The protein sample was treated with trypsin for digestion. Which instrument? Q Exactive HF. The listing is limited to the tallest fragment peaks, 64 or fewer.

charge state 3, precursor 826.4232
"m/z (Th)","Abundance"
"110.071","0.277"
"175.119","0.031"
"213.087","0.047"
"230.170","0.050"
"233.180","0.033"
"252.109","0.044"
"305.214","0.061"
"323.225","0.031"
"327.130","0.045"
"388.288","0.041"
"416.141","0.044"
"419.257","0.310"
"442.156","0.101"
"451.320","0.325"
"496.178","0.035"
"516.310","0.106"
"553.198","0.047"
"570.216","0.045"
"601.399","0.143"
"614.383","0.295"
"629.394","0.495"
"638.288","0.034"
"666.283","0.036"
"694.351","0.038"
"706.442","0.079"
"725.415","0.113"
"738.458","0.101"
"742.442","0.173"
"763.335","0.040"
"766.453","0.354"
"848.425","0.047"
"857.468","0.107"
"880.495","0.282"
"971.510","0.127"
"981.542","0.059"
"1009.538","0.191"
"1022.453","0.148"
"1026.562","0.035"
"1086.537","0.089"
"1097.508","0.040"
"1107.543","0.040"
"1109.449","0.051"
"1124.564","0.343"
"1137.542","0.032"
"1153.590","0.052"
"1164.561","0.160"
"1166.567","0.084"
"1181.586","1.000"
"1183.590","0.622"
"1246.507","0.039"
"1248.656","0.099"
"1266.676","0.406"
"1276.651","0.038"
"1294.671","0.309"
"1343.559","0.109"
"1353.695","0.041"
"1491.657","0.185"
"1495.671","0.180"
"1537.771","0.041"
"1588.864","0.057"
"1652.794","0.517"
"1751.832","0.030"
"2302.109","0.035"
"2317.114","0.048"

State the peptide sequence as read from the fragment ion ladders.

The uncharged mass of the precursor at m/z 826.4232 (3+) is 2476.248 Da.

With water plus a proton (19.018) as the starting point, the y ladder from the C-terminus reads:
y1 451.320: +432.302 = K(+304.21)
y2 614.383: +163.063 = Y
y3 742.442: +128.059 = Q
y4 857.468: +115.026 = D
y5 971.510: +114.042 = N
y6 1086.537: +115.027 = perhaps D
y7 1183.590: +97.053 = P
y9 1353.695: +170.105 = a gap that may be A + V, or G + L/I (this step gives no order)
Difference between MH+ and the last y ion: 1123.56 = residues left unassigned

Reading from the N-terminal end, the b series starts at a proton (1.007):
b1 419.257: +418.250 = N with the terminal +304.21
b2 516.310: +97.053 = P
b3 629.394: +113.084 = L/I
b4 766.453: +137.059 = H
b5 880.495: +114.042 = N
b6 1009.538: +129.043 = E
b7 1124.564: +115.026 = D
b8 1181.586: +57.022 = G
b9 1294.671: +113.085 = L/I

Together the steps give (+304.21)-NPLHNEDGLP[115.027 Da]NDQYK(+304.21), with each open stretch written as its mass. Leu and Ile weigh the same, so both are written L.

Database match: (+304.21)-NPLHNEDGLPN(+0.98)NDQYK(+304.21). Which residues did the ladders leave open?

N(+0.98) accounts for the 115.027 gap (calc. 115.027).
Total: 2476.248 Da calculated, 2476.248 Da from the precursor.

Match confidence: probable
Close rivals: (+304.21)-NPLHNEDGLPNN(+0.98)DQYK(+304.21) (unlikely)
Peaks accounted for (top candidate):
451.32: y1
614.38: y2
742.44: y3
857.47: y4
971.51: y5
1086.54: y6
1183.59: y7
1353.70: y9
419.26: b1
516.31: b2
629.39: b3
766.45: b4
880.50: b5
1009.54: b6
1124.56: b7
1181.59: b8
1294.67: b9
725.42: y3-NH3
1166.57: y7-NH3
1107.54: b7-NH3
1164.56: b8-NH3
1276.65: b9-H2O
601.40: a3
738.46: a4
981.54: a6
1153.59: a8
1266.68: a9
213.09: int. PN(+0.98)
252.11: int. HN
327.13: int. PN(+0.98)N
416.14: int. NEDG
442.16: int. PN(+0.98)ND
496.18: int. HNED
570.22: int. PN(+0.98)NDQ
110.07: imm(H)
305.21: whole tag